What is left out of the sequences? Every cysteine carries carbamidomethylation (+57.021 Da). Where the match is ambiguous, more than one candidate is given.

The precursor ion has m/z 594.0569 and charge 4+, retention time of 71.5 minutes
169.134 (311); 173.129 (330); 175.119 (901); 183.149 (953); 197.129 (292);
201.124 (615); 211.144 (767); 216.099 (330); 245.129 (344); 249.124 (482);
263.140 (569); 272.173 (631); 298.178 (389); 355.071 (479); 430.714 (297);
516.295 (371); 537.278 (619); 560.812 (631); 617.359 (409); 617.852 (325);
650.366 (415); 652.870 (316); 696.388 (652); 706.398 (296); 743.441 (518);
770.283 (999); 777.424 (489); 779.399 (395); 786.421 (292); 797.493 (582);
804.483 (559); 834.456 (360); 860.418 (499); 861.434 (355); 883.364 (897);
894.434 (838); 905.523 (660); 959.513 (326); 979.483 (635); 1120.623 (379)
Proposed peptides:
1) NDW[+31.9898]HGGAIVSALSQTGSLFKPR	long shot, 35%
Precursor neutral mass: 2372.198 Da
Explained peaks: 175.119 (y1), 272.173 (y2), 804.483 (y7), 905.523 (y8), 1120.623 (y10), 560.812 (y10^2+), 617.359 (y11^2+), 652.870 (y12^2+), 696.388 (y13^2+), 770.283 (b7), 883.364 (b8)

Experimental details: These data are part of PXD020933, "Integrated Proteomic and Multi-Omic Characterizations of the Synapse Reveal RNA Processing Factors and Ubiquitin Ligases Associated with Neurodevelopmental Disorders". Species listed for the study: Homo sapiens and Mus musculus. Digest: trypsin. MS/MS on Q Exactive, fragmentation by HCD.